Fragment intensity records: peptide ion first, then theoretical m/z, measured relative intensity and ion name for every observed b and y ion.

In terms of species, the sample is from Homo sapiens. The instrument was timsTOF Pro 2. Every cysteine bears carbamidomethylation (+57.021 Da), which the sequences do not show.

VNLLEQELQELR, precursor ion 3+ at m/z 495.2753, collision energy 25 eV
697.388   999 b6 / 545.304   966 y4 / 787.431   690 y6 / 658.388   593 y5 / 327.203   560 b3
1157.616   560 y9 / 939.515   528 b8 / 826.430   333 b7 / 569.329   235 b5

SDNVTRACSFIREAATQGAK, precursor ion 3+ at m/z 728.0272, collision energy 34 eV
416.178   999 b4 / 275.171   920 y3 / 504.278   737 y5 / 768.865   737 b13++ / 1018.484   670 b19++
1138.495   670 b10 / 1251.579   646 b11 / 317.109   536 b3 / 775.394   536 y8 / 890.426   481 b16++
804.383   463 b14++ / 954.455   463 b17++ / 982.966   445 b18++ / 517.225   341 b5

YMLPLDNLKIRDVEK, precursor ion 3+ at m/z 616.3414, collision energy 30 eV
720.414   999 y12++ / 295.111   795 b2 / 618.332   433 b5 / 759.436   348 y6 / 615.346   306 y10++
1229.685   306 y10 / 776.956   302 y13++ / 842.477   285 y14++ / 887.531   183 y7 / 490.251   176 y4
646.352   88 y5 / 1439.822   81 y12

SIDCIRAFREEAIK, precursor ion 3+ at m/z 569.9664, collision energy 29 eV
754.388   999 y12++ / 781.393   835 b13++ / 724.851   698 b12++ / 696.874   259 y11++ / 689.333   225 b11++
260.197   115 y2 / 810.930   105 y13++ / 616.859   101 y10++ / 560.290   91 b9++ / 316.150   63 b3
624.811   63 b10++ / 446.748   62 y7++ / 482.267   61 y8++ / 745.366   54 b6 / 460.277   53 y4
201.123   50 b2 / 589.319   49 y5 / 331.234   48 y3 / 476.181   45 b4 / 963.526   36 y8
560.317   32 y9++ / 816.403   32 b7 / 745.420   28 y6 / 589.265   27 b5 / 1448.695   25 b12
892.489   24 y7 / 963.472   10 b8

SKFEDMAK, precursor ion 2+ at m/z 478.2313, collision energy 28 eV
740.328   999 y6 / 593.260   299 y5 / 349.190   271 y3 / 218.150   254 y2 / 464.217   205 y4
868.423   194 y7 / 363.203   179 b3 / 738.313   152 b6 / 216.134   140 b2 / 607.272   115 b5
492.245   110 b4 / 809.350   61 b7

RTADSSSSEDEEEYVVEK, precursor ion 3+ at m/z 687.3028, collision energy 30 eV
647.755   999 b12++ / 895.441   768 y7 / 792.348   759 b8 / 705.316   697 b7 / 793.808   682 b14++
712.276   672 b13++ / 583.234   668 b11++ / 570.259   629 y9++ / 1024.483   586 y8 / 444.220   519 b4
766.398   490 y6 / 375.224   485 y3 / 461.199   485 b9++ / 531.252   451 b5 / 1139.510   451 y9
637.356   447 y5 / 1036.418   423 b10 / 474.292   418 y4 / 276.155   413 y2 / 1423.546   384 b13
618.284   322 b6 / 721.812   312 y12++ / 921.391   283 b9 / 1294.503   269 b12 / 1165.460   216 b11
1268.553   192 y10

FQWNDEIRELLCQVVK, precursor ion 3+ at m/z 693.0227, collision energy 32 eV
722.865   999 b11++ / 629.371   904 y10++ / 808.427   844 y13++ / 965.978   731 b15++ / 901.467   701 y14++
572.829   654 y9++ / 965.496   654 y15++ / 576.257   559 b4 / 693.892   559 y11++ / 276.134   553 b2
802.880   541 b12++ / 988.550   375 y8 / 746.423   357 y6 / 1615.847   214 y13

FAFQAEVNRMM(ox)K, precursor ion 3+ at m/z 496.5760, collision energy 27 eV
497.744   999 y8++ / 994.481   899 y8 / 670.826   630 y11++ / 794.401   510 y6 / 294.148   444 y2
425.189   386 y3 / 635.308   328 y10++ / 923.444   328 y7 / 561.773   290 y9++ / 348.170   261 y5++
695.333   257 y5

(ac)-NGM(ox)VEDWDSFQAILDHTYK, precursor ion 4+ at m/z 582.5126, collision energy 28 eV
661.841   999 y11++ / 548.283   920 y4 / 663.310   842 y5 / 480.761   730 y8++ / 445.243   705 y7++
544.790   627 y9++ / 776.394   617 y6 / 869.907   558 y14++ / 719.354   529 y12++ / 310.176   509 y2
411.224   475 y3 / 618.325   431 y10++ / 1088.573   367 y9 / 960.515   333 y8 / 889.478   289 y7

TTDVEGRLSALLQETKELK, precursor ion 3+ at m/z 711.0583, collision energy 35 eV
965.036   999 y17++ / 875.483   577 y7 / 907.523   477 y16++ / 494.787   468 y8++ / 759.363   466 b7
747.425   450 y6 / 438.245   390 y7++ / 551.329   387 y9++ / 546.241   376 b5 / 1172.688   371 y10
318.130   355 b3 / 309.695   352 y5++ / 618.382   344 y5 / 936.489   336 b17++ / 993.031   330 b18++
436.727   328 b8++ / 515.762   328 b10++ / 1015.560   322 y18++ / 1030.516   320 b10 / 857.989   300 y15++
480.243   298 b9++ / 793.467   292 y14++ / 871.968   290 b16++ / 417.198   276 b4 / 988.567   276 y8
389.239   263 y3 / 692.875   260 b13++ / 1143.600   260 b11 / 517.334   257 y4 / 260.197   254 y2
1256.684   249 b12 / 1101.651   227 y9 / 757.396   208 b14++ / 572.304   203 b11++ / 959.479   181 b9
872.447   165 b8 / 1513.786   149 b14 / 1372.805   73 y12

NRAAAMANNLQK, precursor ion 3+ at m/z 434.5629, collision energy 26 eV
615.303   999 b6 / 687.378   952 y6 / 484.263   892 b5 / 344.193   577 y6++ / 342.188   435 b3
413.226   406 b4 / 686.340   354 b7 / 502.298   333 y4 / 914.426   273 b9 / 388.255   260 y3
818.419   260 y7 / 616.341   235 y5

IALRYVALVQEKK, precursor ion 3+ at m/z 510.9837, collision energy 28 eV
631.377   999 y5 / 709.430   974 y12++ / 673.911   889 y11++ / 450.787   738 b8++ / 617.369   633 y10++
532.309   613 y4 / 744.461   537 y6 / 999.635   532 b9 / 787.482   447 b7 / 815.499   437 y7
617.377   402 b5 / 716.445   321 b6 / 1256.736   276 b11 / 454.314   256 b4 / 900.567   156 b8